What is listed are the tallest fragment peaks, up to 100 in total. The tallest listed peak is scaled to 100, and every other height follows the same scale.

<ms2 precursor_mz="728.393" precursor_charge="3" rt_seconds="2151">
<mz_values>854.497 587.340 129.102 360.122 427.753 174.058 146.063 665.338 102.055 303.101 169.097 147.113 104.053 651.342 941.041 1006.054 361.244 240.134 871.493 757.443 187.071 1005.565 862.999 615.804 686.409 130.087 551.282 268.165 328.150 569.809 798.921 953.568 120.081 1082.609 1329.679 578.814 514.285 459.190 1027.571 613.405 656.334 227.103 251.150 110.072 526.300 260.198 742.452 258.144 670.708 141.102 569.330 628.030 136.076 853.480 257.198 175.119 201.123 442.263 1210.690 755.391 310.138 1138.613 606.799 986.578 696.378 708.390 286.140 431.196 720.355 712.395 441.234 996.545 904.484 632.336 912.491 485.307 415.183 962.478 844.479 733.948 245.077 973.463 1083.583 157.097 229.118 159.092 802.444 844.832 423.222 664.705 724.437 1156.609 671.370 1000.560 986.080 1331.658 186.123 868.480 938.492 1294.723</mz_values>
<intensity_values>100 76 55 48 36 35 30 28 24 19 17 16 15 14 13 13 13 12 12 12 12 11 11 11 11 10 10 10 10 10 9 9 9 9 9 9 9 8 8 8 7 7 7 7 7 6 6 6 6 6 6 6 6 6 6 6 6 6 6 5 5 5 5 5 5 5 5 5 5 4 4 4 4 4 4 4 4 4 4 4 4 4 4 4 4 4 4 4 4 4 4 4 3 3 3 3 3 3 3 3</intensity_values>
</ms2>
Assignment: [+42.0106]-MEGVEEKKKEVPAVPETLK (99%)
PTMs: acetylation on the N-terminus
Elemental formula: C96H163N23O32S
Monoisotopic mass: 2182.1555 Da
Bonds covered: 15 of 18
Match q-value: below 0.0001
Protein match: Large ribosomal subunit protein uL30 (RPL7, P18124)
Position in protein: 1-19
Species: Homo sapiens
Neutral mass: 2182.157 Da
Peak labels: {"102.055": "Imm-E", "104.053": "Imm-M", "129.102": "y1-H2O", "130.087": "y1-NH3", "141.102": "internal PA-CO", "146.063": "a1", "147.113": "y1", "157.097": "internal GV", "169.097": "internal PA", "174.058": "b1", "187.071": "internal EG", "201.123": "internal VE-CO", "227.103": "internal PE", "229.118": "internal VE", "240.134": "internal EK-H2O", "257.198": "internal KK", "258.144": "internal EK", "260.198": "y2", "268.165": "internal VPA", "286.140": "internal EGV", "303.101": "b2", "310.138": "internal PET-H2O", "328.150": "internal PET", "360.122": "b3", "361.244": "y3", "415.183": "internal EGVE", "427.753": "y8++", "431.196": "a4", "441.234": "internal PETL", "459.190": "b4", "485.307": "internal KKEV", "551.282": "b9++", "569.330": "y5-H2O", "587.340": "y5", "606.799": "b10-H2O++", "615.804": "b10++", "656.334": "b11-H2O++", "665.338": "b11++", "670.708": "y18+++", "686.409": "y6", "733.948": "y13++", "757.443": "y7", "798.921": "b14++", "854.497": "y8", "862.999": "y15++", "941.041": "y17++", "953.568": "y9", "973.463": "b8", "996.545": "y18-H2O++", "1005.565": "y18++", "1082.609": "y10", "1210.690": "y11", "1329.679": "b11"}

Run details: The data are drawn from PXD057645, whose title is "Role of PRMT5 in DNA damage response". The sample originates from Homo sapiens. Protein reduced with 5 mM TCEP, alkylated with 50 mM iodoacetamide, trypsin digested (1:50, 16 h, 37 °C), C18 desalted, resuspended in 2% acetonitrile/0.1% formic acid; LC-MS/MS on Orbitrap Exploris 240. Cleavage enzyme: trypsin. Setup: Orbitrap Exploris 240, HCD.